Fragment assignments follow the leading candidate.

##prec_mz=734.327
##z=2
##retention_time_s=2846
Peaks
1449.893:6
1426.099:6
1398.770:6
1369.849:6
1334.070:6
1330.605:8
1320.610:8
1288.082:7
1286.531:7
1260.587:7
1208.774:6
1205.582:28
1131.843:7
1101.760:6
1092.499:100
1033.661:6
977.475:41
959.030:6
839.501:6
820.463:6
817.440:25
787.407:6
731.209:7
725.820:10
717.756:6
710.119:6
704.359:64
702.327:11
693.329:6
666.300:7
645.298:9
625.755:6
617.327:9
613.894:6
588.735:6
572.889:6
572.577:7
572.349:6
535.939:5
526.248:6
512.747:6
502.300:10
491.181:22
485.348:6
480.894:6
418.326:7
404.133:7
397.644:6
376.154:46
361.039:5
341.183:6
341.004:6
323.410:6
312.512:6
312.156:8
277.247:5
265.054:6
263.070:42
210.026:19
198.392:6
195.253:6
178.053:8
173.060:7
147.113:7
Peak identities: 147.113 (y(1)); 502.300 (y(4)); 617.327 (y(5)); 704.359 (y(6)); 817.440 (y(7)); 977.475 (y(8)); 1092.499 (y(9)); 1205.582 (y(10)); 1320.610 (y(11)); 263.070 (b(2)); 376.154 (b(3)); 491.181 (b(4)); 312.156 (b(3)-CH4SO); 702.327 (parent-CH4SO²⁺); 725.820 (parent-NH3²⁺)
Proposed sequence: M[+15.9949]DIDC[+57.0215]ISDNQLK
Match confidence: confident, 99%
Modifications: oxidation on M1 and carbamidomethylation on C5 | Chemical formula: C58H98N16O24S2 | Calculated monoisotopic mass: 1466.6381 Da | Explained intensity: 57% | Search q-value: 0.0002 | From protein: Citramalate synthase (cbdbA803, A0A916KMD2) | Position in protein: 254-265 | Organism: Dehalococcoides mccartyi | Observed mass: 1466.639 Da | Order taken from the database: N9-L11

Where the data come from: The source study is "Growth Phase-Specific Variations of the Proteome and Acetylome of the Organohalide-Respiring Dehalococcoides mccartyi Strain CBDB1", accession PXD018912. Material from Dehalococcoides mccartyi CBDB1 was analysed. The protein sample was treated with trypsin for digestion.